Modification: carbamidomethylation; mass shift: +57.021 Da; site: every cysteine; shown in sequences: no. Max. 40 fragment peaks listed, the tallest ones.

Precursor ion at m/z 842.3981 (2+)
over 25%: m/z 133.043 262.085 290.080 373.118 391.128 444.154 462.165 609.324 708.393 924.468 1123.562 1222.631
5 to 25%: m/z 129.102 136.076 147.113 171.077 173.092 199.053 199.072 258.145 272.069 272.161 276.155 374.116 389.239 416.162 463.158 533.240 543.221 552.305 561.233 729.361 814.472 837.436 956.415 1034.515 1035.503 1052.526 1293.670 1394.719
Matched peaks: y1 = 147.113, y2 = 276.155, y3 = 389.239, y4 = 552.305, y5 = 609.324, y6 = 708.393, y7 = 837.436, y8 = 924.468, y9 = 1052.526, y10 = 1123.562, y11 = 1222.631, y12 = 1293.670, y13 = 1394.719, b2 = 290.080, b3 = 391.128, b4 = 462.165, b5 = 561.233, y1-18 = 129.102, y2-18 = 258.145, y9-18 = 1034.515, y9-17 = 1035.503, b2-18 = 272.069, b3-18 = 373.118, b4-18 = 444.154, b5-18 = 543.221, a1 = 133.043, a2 = 262.085, a5 = 533.240, int TA = 173.092, int TAV = 272.161, imm(Y) = 136.076
First choice: CETAVAQSEVGYLEK
How sure: 0.99
Alternatives: none close
Calculated monoisotopic mass: 1682.7822 Da; Precursor error: -0.3 ppm; Explained intensity: 90%; Bond coverage: 13 of 14; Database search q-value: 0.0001; Order not shown by the fragments: C1-E2

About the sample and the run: Experimental condition: organism: Metallosphaera javensis; material: whole cells; treatment: none (host monoculture). For digestion, trypsin was used. Fragmentation by HCD; spectra measured on Orbitrap Exploris 480.